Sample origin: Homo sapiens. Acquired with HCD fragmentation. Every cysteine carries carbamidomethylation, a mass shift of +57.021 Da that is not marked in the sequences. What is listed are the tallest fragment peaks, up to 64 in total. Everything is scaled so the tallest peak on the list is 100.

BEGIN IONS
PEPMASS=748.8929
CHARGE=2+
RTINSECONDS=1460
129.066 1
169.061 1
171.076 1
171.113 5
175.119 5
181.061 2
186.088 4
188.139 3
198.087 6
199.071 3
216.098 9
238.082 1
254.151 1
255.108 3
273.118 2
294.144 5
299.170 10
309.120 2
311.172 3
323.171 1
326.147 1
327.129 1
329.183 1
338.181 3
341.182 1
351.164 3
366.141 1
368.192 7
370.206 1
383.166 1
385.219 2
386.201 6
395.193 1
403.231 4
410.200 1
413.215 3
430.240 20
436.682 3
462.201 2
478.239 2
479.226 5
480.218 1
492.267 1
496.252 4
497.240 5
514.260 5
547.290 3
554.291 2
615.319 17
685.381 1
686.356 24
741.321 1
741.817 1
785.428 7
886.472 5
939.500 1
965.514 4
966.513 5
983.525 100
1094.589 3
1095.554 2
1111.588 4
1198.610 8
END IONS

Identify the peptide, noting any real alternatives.
LGQSQPTVAGQPSAR
Est. probability: 99%

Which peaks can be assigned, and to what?
m/z 983.525: y10
m/z 686.356: y7
m/z 430.240: y4
m/z 615.319: y6
m/z 299.170: b3
m/z 216.098: int(QS)
m/z 1198.610: y12
m/z 785.428: y8
m/z 368.192: b4-H2O
m/z 198.087: int(QS-H2O)
m/z 386.201: b4
m/z 175.119: y1
m/z 514.260: b5
m/z 886.472: y9
m/z 171.113: b2
m/z 966.513: y10-H2O M+1
m/z 965.514: y10-H2O
m/z 186.088: int(GQ)
m/z 496.252: b5-H2O
m/z 1111.588: y11
m/z 413.215: y4-NH3
m/z 255.108: int(GQS-H2O)
m/z 547.290: y11-H2O²⁺
m/z 554.291: int(PTVAGQ)
m/z 273.118: int(GQS)
m/z 129.066: int(AG)
m/z 492.267: y10²⁺
m/z 329.183: int(TVAG)

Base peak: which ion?
That peak, m/z 983.525, is y10: the last 10 residues (PTVAGQPSAR), charge 1+.